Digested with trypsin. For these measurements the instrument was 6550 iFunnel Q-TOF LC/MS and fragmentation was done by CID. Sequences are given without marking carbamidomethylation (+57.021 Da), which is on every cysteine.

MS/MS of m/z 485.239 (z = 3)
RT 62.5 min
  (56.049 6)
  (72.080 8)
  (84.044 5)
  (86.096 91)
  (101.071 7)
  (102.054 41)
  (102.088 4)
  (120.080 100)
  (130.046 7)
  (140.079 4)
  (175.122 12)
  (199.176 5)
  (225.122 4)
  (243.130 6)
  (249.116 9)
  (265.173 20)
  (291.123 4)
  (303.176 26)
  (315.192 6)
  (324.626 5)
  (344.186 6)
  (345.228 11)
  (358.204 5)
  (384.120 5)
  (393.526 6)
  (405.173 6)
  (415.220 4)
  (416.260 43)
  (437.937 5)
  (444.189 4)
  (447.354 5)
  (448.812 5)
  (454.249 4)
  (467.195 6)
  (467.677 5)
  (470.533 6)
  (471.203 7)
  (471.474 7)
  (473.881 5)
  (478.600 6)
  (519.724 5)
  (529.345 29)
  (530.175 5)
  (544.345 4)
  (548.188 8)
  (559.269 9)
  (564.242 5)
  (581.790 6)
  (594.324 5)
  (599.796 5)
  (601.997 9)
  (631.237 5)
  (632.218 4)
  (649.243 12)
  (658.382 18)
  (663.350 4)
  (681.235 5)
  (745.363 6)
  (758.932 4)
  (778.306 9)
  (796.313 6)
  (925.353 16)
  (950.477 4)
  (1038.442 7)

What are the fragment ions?
120.080 = immonium F | 86.096 = immonium L/I | 416.260 = y3 | 102.054 = immonium E | 529.345 = y4 | 303.176 = y2 | 265.173 = y4(2+) | 658.382 = y5 | 925.353 = b8 | 649.243 = b6 | 175.122 = y1 | 778.306 = b7-H2O | 548.188 = b5 | 1038.442 = b9 | 101.071 = immonium Q | 796.313 = b7 | 631.237 = b6-H2O | 84.044 = immonium E-H2O

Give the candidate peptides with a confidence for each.
DPDGYTFELIQR
Confidence: high
Other possibilities: none in contention

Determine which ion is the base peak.
Identity of m/z 120.080: immonium F - the immonium ion of phenylalanine.

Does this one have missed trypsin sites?
No missed cleavages.

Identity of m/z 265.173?
Ion y4(2+) is the peak at m/z 265.173: the last 4 residues (LIQR), charge 2+.